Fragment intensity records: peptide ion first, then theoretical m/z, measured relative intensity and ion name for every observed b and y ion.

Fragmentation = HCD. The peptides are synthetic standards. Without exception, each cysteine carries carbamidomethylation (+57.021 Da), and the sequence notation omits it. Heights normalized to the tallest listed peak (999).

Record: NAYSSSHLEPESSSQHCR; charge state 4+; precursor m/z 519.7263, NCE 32
175.119	410	y1
186.087	380	b2
236.608	90	y3^2+
300.637	20	y4^2+
335.150	240	y2
344.153	140	y5^2+
349.151	140	b3
363.158	70	y9^3+
387.669	120	y6^2+
431.185	270	y7^2+
472.209	400	y3
489.553	140	y12^3+
495.707	40	y8^2+
518.564	170	y13^3+
543.746	30	b10^2+
544.233	999	y9^2+
547.574	230	y14^3+
576.585	699	y15^3+
600.267	340	y4
608.754	110	y10^2+
630.939	470	y16^3+
654.618	40	y17^3+
665.296	140	y11^2+
687.299	260	y5
733.826	110	y12^2+
774.331	230	y6
777.342	120	y13^2+
820.858	80	y14^2+
861.363	280	y7
864.374	170	y15^2+
990.406	70	y8
1087.458	260	y9
1216.501	80	y10

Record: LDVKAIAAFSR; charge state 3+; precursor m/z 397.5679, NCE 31
175.119	470	y1
205.113	60	y3^2+
229.118	230	b2
262.151	490	y2
328.187	40	b3
409.219	949	y3
432.259	330	y8^2+
456.282	90	b4
480.257	999	y4
481.793	50	y9^2+
527.319	310	b5
539.306	130	y10^2+
551.294	919	y5
640.403	170	b6
664.378	420	y6
711.440	70	b7
735.415	819	y7
863.510	140	y8

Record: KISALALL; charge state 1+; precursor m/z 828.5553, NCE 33
242.186	90	b2
245.186	70	y2
316.223	40	y3
329.218	110	b3
400.255	280	b4
429.307	20	y4
513.340	579	b5
584.377	999	b6
587.376	20	y6
697.461	929	b7
700.460	10	y7

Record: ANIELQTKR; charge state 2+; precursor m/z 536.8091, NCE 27
175.119	320	y1
186.087	729	b2
299.171	170	b3
303.214	50	y2
323.206	60	y5^2+
387.727	60	y6^2+
404.262	140	y3
428.214	110	b4
444.269	390	y7^2+
449.753	10	b8^2+
501.291	240	y8^2+
532.320	370	y4
541.298	30	b5
645.404	699	y5
770.404	20	b7
774.447	999	y6
887.531	400	y7
1001.574	20	y8

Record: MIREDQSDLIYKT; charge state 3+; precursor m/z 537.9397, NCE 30
120.066	200	y1
201.120	120	b3^2+
245.132	150	b2
248.160	759	y2
262.658	100	y4^2+
319.200	100	y5^2+
323.155	120	b5^2+
387.184	250	b6^2+
401.233	100	b3
411.224	999	y3
420.229	20	y7^2+
430.700	110	b7^2+
488.214	410	b8^2+
524.308	699	y4
530.276	50	b4
544.756	70	b9^2+
637.392	410	y5
645.302	470	b5
684.344	220	y11^2+
740.886	220	y12^2+
752.419	260	y6
773.361	380	b6
839.451	230	y7
860.393	110	b7
967.509	10	y8
975.420	719	b8
1088.504	310	b9
1201.588	110	b10
1364.651	30	b11

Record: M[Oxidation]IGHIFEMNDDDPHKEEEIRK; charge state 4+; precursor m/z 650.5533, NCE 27
147.113	51	y1
261.127	38	b2
358.183	64	b6^2+
389.216	51	y9^3+
416.298	38	y3
422.705	141	b7^2+
455.207	51	b4
488.225	51	b8^2+
534.793	38	y8^2+
542.257	128	y13^3+
568.291	115	b5
583.320	999	y9^2+
585.937	51	y14^3+
602.760	51	b10^2+
640.833	115	y10^2+
698.347	192	y11^2+
715.360	115	b6
717.787	38	b12^2+
755.860	333	y12^2+
780.362	166	y19^3+
803.426	51	y6
812.882	551	y13^2+
844.402	295	b7
878.402	205	y14^2+
931.521	38	y7
942.923	102	y15^2+
975.443	90	b8
1016.457	38	y16^2+
1165.632	38	y9

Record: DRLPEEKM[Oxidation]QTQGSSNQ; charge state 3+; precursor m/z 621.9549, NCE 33
147.076	999	y1
261.119	200	y2
272.135	250	b2
306.161	30	b5^2+
348.151	40	y3
370.682	20	b6^2+
385.219	519	b3
434.730	10	b7^2+
482.272	30	b4
492.205	40	y5
508.247	50	b8^2+
572.277	140	b9^2+
611.315	390	b5
620.263	20	y6
622.801	200	b10^2+
686.830	170	b11^2+
715.341	130	b12^2+
740.357	410	b6
758.857	90	b13^2+
802.373	100	b14^2+
859.394	280	b15^2+
868.452	160	b7
1015.488	30	b8
1143.546	20	b9

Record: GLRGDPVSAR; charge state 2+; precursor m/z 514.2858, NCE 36
171.113	40	b2
175.119	210	y1
246.156	30	y2
298.661	40	b6^2+
327.214	60	b3
333.188	30	y3
429.233	30	y8^2+
499.262	809	b5
529.309	999	y5
596.315	40	b6
644.336	20	y6
695.383	100	b7
701.358	140	y7
782.416	50	b8
853.453	40	b9

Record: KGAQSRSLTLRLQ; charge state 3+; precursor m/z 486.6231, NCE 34
147.076	170	y1
260.160	40	y2
416.262	20	y3
529.346	30	y4
537.325	30	y9^2+
601.354	80	y10^2+
630.393	40	y5
636.873	130	y11^2+
665.383	999	y12^2+
830.509	20	y7

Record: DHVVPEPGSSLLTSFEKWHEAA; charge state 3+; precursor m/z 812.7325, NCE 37
161.092	40	y2
226.119	20	b4^2+
253.093	999	b2
339.166	10	b6^2+
352.162	879	b3
416.203	20	b8^2+
427.194	170	y4
451.230	310	b4
459.719	10	b9^2+
509.243	20	y8^2+
613.273	50	y5
677.325	160	b6
741.368	50	y6
831.400	20	b8
870.410	30	y7
880.436	60	y16^2+
918.432	20	b9
993.484	20	y18^2+
1005.464	30	b10
1017.479	30	y8
1104.511	40	y9
1118.548	20	b11
1205.559	40	y10
1318.643	20	y11